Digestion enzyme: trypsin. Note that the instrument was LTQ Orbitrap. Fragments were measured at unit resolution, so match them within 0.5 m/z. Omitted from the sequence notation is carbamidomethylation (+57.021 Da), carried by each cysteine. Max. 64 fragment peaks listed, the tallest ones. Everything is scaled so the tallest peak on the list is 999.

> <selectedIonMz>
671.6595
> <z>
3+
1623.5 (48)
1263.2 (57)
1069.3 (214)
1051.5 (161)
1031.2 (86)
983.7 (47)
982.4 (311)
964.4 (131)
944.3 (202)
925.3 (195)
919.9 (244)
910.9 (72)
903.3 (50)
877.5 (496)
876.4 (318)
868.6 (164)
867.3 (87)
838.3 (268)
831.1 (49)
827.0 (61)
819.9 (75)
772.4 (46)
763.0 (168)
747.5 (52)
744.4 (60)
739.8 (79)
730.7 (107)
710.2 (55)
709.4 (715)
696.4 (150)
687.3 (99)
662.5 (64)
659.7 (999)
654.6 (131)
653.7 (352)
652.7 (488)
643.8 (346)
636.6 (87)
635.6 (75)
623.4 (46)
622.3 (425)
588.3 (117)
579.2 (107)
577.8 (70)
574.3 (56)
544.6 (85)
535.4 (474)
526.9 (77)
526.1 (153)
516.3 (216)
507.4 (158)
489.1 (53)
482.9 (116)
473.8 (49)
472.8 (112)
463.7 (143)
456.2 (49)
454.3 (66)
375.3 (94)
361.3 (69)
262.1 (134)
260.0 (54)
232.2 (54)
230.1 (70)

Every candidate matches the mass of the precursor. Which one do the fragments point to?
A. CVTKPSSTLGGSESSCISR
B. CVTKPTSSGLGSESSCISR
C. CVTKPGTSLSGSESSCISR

Which one? C, CVTKPGTSLSGSESSCISR. In terms of matched b and y ions, the counts are 25 for A, 26 for B and 31 for C.

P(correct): 0.99
Assigned peaks: 232.2: a2 | 260.0: b2 | 262.1: y2 | 361.3: b3 | 375.3: y3 | 463.7: b9-H2O^2+ or y8^2+ | 472.8: b9^2+ | 482.9: y9-H2O^2+ | 489.1: b4 | 507.4: b10-H2O^2+ | 516.3: b10^2+ | 526.1: y10-H2O^2+ | 535.4: y10^2+ or y4 | 544.6: b11^2+ | 588.3: b12^2+ | 622.3: y5 | 623.4: y5 isotope | 635.6: y12^2+ | 643.8: b13-H2O^2+ | 652.7: b13^2+ | 687.3: b14-H2O^2+ | 696.4: b14^2+ | 709.4: y6 | 710.2: y6 isotope | 730.7: b15-H2O^2+ | 739.8: b15^2+ | 744.4: b7 | 763.0: y15^2+ | 819.9: b16^2+ | 827.0: y16^2+ | 838.3: y7 | 867.3: b17-H2O^2+ | 868.6: y17-H2O^2+ | 876.4: b17^2+ | 877.5: y17^2+ | 910.9: b18-H2O^2+ | 919.9: b18^2+ | 925.3: y8 | 944.3: b9 | 964.4: y9-H2O | 982.4: y9 | 1051.5: y10-H2O | 1069.3: y10